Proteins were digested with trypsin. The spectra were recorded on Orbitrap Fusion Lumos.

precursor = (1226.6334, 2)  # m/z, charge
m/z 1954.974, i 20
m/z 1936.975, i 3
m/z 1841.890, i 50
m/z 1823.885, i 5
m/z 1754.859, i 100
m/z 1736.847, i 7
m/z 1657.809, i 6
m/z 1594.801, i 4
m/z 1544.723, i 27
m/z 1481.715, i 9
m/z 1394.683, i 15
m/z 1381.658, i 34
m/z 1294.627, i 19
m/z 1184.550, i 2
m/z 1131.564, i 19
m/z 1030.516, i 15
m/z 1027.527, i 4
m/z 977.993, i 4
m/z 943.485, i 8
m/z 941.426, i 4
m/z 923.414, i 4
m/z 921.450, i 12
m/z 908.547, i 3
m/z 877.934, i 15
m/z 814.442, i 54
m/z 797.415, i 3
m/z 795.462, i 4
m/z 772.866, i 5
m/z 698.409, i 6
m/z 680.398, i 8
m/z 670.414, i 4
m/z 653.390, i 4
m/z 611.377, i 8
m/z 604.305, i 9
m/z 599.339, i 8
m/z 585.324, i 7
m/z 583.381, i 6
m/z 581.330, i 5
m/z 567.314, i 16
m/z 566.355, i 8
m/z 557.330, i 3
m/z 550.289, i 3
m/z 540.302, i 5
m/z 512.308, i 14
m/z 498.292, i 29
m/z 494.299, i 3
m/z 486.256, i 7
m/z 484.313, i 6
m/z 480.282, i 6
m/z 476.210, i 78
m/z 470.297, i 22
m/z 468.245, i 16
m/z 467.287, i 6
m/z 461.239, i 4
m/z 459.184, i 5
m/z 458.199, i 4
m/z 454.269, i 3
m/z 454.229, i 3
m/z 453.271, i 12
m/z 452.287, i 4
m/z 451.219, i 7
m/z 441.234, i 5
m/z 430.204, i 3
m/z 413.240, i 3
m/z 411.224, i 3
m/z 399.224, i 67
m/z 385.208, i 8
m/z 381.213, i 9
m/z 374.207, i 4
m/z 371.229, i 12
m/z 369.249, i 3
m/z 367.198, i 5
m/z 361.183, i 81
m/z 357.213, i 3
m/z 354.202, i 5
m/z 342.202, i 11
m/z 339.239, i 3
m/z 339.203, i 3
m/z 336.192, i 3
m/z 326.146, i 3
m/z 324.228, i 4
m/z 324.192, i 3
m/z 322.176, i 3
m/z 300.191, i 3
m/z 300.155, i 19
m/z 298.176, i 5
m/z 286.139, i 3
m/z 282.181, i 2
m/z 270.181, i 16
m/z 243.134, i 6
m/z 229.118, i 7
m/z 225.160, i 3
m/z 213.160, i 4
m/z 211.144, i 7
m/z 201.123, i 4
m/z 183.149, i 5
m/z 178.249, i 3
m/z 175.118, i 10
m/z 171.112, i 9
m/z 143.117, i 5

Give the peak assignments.
143.117,internal-GI-28
171.112,internal-GI
175.118,y1
183.149,internal-PI-28
201.123,internal-LS
211.144,internal-PI
213.160,internal-VL
229.118,internal-EV
243.134,internal-IE
270.181,b3
282.181,internal-VLS-18
298.176,internal-LSP
300.155,internal-GIE
300.191,internal-VLS
324.192,internal-IEV-18
339.239,internal-PIK
342.202,internal-IEV
357.213,internal-IKN(deam)
361.183,y3
371.229,a4
374.207,internal-PIY
381.213,b4-18
399.224,b4
454.269,internal-PIKN(deam)
458.199,y4-18
459.184,y4-17
461.239,internal-SPIY
470.297,a5
476.210,y4
480.282,b5-18
498.292,b5
583.381,a6
604.305,y5
611.377,b6
670.414,a7
680.398,b7-18
698.409,b7
772.866,y13^2
795.462,b8
797.415,y7-17
814.442,y7
877.934,y15^2
908.547,b9
921.450,y16^2
943.485,y8
977.993,y17^2
1027.527,y18^2
1030.516,y9
1131.564,y10
1294.627,y11
1381.658,y12
1544.723,y13
1657.809,y14
1736.847,y15-18
1754.859,y15
1823.885,y16-18
1841.890,y16
1936.975,y17-18
1954.974,y17

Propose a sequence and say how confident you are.
VGIEVLSPIYSYTSEPIKN(deam)GER, probability 0.99

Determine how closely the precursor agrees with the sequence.
Theoretical m/z = 1226.6339, thus error = -0.4 ppm.

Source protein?
Uncharacterized protein (CTM46_04825, A0A2D3LJU3), residues 100 to 121; the same sequence is also encoded elsewhere (other genes: 8).

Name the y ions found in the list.
y1, y3, y4, y5, y7, y8, y9, y10, y11, y12, y13, y14, y15, y16, y17 and y18.